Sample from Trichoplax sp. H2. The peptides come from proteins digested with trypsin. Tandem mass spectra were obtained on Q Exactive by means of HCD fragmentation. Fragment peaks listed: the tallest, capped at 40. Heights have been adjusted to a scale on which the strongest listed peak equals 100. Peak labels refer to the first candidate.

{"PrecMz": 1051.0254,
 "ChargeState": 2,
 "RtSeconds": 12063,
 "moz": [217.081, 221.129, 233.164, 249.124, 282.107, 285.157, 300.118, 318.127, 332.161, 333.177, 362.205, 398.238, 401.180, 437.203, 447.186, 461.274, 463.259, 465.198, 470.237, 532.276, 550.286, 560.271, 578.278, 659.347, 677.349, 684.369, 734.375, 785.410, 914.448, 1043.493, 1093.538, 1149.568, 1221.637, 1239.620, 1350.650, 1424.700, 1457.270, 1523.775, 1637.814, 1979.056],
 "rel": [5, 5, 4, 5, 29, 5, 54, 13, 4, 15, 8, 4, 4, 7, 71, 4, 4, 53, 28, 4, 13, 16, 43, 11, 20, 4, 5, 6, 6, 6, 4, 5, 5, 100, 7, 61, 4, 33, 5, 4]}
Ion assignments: 333.177 y3, 470.237 y4, 684.369 y6, 785.410 y7, 914.448 y8, 1043.493 y9, 1239.620 y11, 1424.700 y13, 1523.775 y14, 217.081 b2, 318.127 b3, 465.198 b4, 578.278 b5, 677.349 b6, 734.375 b7, 1350.650 y12-NH3, 300.118 b3-H2O, 447.186 b4-H2O, 560.271 b5-H2O, 659.347 b6-H2O, 437.203 a4, 550.286 a5, 221.129 internal TF-CO, 249.124 internal TF, 285.157 internal VGQ, 362.205 internal TFI, 398.238 internal IVGQ, 461.274 internal TFIV
Leading candidate: DTTFIVGQPVEETTLHGEK (99%)
Calculated mass: 2100.0375 Da; Protein: Lipocalin/cytosolic fatty-acid binding domain-containing protein (TRIADDRAFT_64164, B3S4H0); Observed mass: 2100.036 Da; Order taken from the database: D1-T2, P9-V10, T14-L15, G17-K19